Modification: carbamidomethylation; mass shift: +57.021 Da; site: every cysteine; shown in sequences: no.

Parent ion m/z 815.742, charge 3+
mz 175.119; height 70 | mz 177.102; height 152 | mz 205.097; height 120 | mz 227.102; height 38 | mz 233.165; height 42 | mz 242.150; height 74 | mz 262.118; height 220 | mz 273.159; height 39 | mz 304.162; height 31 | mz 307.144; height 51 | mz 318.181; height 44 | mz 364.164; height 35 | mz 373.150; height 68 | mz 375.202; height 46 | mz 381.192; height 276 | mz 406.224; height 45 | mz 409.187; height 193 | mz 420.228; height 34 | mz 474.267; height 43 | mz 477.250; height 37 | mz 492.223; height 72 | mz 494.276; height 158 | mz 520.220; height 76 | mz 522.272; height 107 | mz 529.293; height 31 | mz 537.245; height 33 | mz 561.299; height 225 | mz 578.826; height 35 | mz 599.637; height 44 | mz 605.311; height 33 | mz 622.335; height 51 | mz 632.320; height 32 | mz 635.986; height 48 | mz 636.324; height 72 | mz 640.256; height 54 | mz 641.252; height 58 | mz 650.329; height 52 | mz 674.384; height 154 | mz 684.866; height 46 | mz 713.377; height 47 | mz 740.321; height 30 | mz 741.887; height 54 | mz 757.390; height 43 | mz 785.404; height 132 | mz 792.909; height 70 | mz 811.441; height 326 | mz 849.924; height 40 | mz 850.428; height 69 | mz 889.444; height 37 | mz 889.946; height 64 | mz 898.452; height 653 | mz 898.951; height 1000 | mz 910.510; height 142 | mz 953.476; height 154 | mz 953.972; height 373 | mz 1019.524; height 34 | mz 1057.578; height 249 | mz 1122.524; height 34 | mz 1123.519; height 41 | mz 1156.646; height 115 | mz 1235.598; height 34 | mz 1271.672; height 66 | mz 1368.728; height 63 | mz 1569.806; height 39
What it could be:
* GFGFIQPESGGPDVFVHISAVER	0.99
Monoisotopic mass: 2444.2125 Da
Intensity explained: 84%
Cleavages seen: 20 of 22
Protein: Cold-shock protein (EHO51_05545, A0A3G8M4K2)
Location: 14-36
Observed mass: 2444.204 Da
Order not shown by the fragments: G1-F2, A20-V21
Interpreted peaks: 175.119 [y1+]; 177.102 [a2+]; 205.097 [b2+]; 227.102 [internal PE]; 242.150 [internal IQ]; 262.118 [b3+]; 304.162 [y2+]; 318.181 [internal GFI]; 381.192 [a4+]; 406.224 [y7++]; 409.187 [b4+]; 474.267 [y4+]; 494.276 [a5+]; 522.272 [b5+]; 529.293 [y9++]; 561.299 [y5+]; 578.826 [y10++]; 622.335 [a6+]; 632.320 [b6-H2O+]; 650.329 [b6+]; 674.384 [y6+]; 684.866 [y12++]; 713.377 [y13++]; 741.887 [y14++]; 785.404 [y15++]; 811.441 [y7+]; 849.924 [y16++]; 850.428 [y16++ M+1]; 889.444 [y17-H2O++]; 889.946 [y17-NH3++]; 898.452 [y17++]; 898.951 [y17++ M+1]; 910.510 [y8+]; 953.476 [y18-H2O++]; 953.972 [y18-NH3++]; 1057.578 [y9+]; 1156.646 [y10+]; 1271.672 [y11+]; 1368.728 [y12+]; 1569.806 [y15+]

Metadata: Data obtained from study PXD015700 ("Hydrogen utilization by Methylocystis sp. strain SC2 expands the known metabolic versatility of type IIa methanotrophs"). Sample species: Methylocystis hydrogenophila. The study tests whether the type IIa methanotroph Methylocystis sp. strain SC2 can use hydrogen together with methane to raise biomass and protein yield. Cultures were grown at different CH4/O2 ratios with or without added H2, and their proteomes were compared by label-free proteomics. Experimental condition: strain: SC2; material: cells. The proteins underwent trypsin digestion. Spectrometer: Q Exactive.